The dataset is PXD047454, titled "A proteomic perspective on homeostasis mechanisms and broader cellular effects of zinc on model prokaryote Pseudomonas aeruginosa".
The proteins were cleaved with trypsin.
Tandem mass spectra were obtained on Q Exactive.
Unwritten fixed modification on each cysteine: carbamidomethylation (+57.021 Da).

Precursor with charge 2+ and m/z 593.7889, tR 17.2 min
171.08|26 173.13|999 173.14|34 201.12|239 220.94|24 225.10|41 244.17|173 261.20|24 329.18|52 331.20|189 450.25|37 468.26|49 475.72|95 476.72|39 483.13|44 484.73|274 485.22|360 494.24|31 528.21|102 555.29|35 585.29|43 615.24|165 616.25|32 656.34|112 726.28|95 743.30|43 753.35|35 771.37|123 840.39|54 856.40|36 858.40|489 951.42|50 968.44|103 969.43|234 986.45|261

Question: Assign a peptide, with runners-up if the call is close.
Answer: SLQSDTSHSPK
ID confidence: 0.99

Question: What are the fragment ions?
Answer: {"a(2)": 173.13, "y(8)": 858.40, "y(9)-NH3(2+)": 485.22, "y(9)-H2O(2+)": 484.73, "y(9)": 986.45, "b(2)": 201.12, "y(9)-NH3": 969.43, "y(3)": 331.20, "y(2)": 244.17, "y(7)": 771.37, "y(6)": 656.34, "y(9)-H2O": 968.44, "y(8)-H2O": 840.39, "b(3)": 329.18, "y(4)": 468.26, "internal SH": 225.10, "y(4)-H2O": 450.25, "y(5)": 555.29, "y(7)-H2O": 753.35}

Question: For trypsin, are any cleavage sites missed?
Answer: No missed cleavages.

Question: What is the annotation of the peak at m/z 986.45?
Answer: The ion y(9) accounts for m/z 986.45: the last 9 residues (QSDTSHSPK), charge 1+.

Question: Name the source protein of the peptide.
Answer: Chaperone protein DnaJ (dnaJ, Q9HV44), residues 352 to 362.